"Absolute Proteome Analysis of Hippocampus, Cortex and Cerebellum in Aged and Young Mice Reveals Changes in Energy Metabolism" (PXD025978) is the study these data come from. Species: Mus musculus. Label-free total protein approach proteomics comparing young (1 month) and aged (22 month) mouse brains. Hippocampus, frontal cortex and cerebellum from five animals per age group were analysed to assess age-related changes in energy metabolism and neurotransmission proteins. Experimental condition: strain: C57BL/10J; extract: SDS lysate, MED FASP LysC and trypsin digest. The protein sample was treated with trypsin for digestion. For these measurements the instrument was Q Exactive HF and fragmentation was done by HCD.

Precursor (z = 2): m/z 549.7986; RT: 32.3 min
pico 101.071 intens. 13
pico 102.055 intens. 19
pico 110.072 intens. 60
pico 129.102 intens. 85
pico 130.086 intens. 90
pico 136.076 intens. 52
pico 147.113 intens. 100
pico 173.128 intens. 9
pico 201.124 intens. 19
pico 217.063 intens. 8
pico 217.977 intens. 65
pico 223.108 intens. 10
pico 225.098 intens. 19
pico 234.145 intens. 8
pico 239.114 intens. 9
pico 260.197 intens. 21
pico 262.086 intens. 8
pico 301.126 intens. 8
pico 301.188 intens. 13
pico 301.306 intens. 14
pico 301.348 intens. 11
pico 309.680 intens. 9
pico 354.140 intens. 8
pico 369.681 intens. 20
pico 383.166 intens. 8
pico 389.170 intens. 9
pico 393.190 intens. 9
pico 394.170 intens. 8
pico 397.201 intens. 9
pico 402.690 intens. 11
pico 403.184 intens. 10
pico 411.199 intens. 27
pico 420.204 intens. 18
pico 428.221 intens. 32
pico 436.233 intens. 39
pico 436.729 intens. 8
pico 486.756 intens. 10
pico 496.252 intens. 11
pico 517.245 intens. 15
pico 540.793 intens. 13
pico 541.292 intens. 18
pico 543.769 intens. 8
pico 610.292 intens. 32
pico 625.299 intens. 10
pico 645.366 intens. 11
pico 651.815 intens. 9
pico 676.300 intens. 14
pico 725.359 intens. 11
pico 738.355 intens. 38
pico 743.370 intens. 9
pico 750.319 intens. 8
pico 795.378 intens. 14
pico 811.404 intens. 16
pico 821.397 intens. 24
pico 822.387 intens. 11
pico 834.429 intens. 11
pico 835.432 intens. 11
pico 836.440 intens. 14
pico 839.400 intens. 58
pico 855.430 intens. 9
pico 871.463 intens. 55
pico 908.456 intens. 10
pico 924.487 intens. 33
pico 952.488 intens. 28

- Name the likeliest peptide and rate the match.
  [-17.0265]-QDRINQTIK
Match probability: 99%

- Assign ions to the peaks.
  101.071 → immonium Q
129.102 → y1-H2O+
130.086 → y1-NH3+
147.113 → y1+
260.197 → y2+
369.681 → b6++
383.166 → b3+
411.199 → b7-H2O++
420.204 → b7++
496.252 → b4+
540.793 → precursor-H2O++
541.292 → precursor-NH3++
610.292 → b5+
738.355 → b6+
811.404 → a7+
821.397 → b7-H2O+
839.400 → b7+
924.487 → a8+
952.488 → b8+

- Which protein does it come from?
  Heat shock 70 kDa protein 4L (Hspa4l, P48722), residues 565 to 573.